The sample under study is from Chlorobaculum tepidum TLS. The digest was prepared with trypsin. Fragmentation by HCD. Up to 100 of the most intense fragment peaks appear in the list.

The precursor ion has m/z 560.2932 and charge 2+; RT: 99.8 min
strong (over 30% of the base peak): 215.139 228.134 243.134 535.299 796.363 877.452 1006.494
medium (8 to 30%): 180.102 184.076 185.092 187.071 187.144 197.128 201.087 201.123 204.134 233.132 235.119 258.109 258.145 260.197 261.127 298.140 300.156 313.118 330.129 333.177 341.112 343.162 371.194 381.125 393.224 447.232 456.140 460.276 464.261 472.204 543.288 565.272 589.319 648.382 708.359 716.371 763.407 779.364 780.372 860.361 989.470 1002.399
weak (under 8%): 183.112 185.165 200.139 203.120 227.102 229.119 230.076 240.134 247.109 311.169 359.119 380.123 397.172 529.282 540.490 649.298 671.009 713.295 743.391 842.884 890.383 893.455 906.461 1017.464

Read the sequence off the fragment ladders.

The precursor at m/z 560.2932, charge 2+, has a neutral mass of 1118.572 Da.

y ladder from the C-terminus, baseline water + proton = 19.018:
y 393.224: +374.206 = a gap that this step does not resolve
y 464.261: +71.037 = A
y 535.299: +71.038 = A
y 648.382: +113.083 = L/I
y 763.407: +115.025 = D
y 877.452: +114.045 = N
y 1006.494: +129.042 = E
Interval from the last y ion to the full peptide (MH+): 113.09 = L/I

b series (read from the N-terminus; start 1.007, a proton):
b2 243.134: +242.127 = a gap that could be E + L/I, or K + N
b4 472.204: +229.070 = a gap that could be D + N

Partial sequence: LENDLAA<374.206>. L = Leu or Ile.

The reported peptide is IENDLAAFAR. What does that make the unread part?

FAR weighs 374.207, for the gap of 374.206.
Calculated mass 1118.572 Da; observed 1118.572 Da.

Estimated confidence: 0.99
Ions assigned: 877.452 is y8; 215.139 is a2; 535.299 is y5; 1006.494 is y9; 243.134 is b2; 648.382 is y6; 763.407 is y7; 464.261 is y4; 472.204 is b4; 300.156 is int. DLA; 343.162 is int. NDL; 371.194 is int. DLAA; 447.232 is y4-17; 393.224 is y3; 989.470 is y9-17; 359.119 is int. END